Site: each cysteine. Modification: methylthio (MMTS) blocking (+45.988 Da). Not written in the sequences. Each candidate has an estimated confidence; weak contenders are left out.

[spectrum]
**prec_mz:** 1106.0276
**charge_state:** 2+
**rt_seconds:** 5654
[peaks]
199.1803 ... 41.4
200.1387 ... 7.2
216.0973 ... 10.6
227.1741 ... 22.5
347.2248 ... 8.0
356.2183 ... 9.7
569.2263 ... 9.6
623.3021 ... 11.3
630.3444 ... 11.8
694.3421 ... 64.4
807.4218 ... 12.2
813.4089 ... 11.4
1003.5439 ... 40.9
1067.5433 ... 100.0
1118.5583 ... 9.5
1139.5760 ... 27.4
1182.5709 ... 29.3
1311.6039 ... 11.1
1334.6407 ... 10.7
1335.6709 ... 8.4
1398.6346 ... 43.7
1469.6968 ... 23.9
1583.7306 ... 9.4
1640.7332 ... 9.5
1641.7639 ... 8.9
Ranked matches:
1. LIENTGNASEDPYIAM[+15.9949]ESLK, 0.99
Modifications: oxidation on M16; Elemental formula: C94H151N23O36S; Share of listed intensity explained: 87%; Protein's organism: Saccharomyces cerevisiae; Measured neutral mass: 2210.041 Da; Residues the ladder does not order: N4-T5, P12-Y13, M16-E17, S18-K20
Peak identities:
199.18	a2
216.10	internal NT
227.17	b2
347.22	y3
356.22	b3
623.30	y5
630.34	y6-CH4SO
694.34	y6
807.42	y7
813.41	b8
1003.54	y9-CH4SO
1067.54	y9
1182.57	y10
1311.60	y11
1334.64	y12-CH4SO
1398.63	y12
1469.70	y13
1583.73	y14
1640.73	y15

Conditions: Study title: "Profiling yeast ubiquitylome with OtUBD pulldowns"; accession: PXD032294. The sample originates from Saccharomyces cerevisiae. Proteolytic enzyme: trypsin. The experiment used Q Exactive as its mass spectrometer.